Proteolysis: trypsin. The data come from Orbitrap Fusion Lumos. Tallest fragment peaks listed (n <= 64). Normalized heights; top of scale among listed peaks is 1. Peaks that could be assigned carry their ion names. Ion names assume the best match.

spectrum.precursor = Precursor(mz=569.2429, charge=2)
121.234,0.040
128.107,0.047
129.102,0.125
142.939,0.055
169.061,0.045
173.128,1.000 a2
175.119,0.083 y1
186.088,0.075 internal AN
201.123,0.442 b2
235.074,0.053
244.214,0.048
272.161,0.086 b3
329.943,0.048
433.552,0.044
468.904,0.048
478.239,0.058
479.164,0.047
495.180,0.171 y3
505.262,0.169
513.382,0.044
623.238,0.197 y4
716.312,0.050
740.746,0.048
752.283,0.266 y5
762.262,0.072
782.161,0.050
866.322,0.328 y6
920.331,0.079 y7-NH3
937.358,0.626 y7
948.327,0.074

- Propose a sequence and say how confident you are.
  SLANEQC[+57.0215]C[+57.0215]R (prob. 0.99)

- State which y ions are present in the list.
  y1, y3, y4, y5, y6 and y7.

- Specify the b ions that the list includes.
  b2 and b3.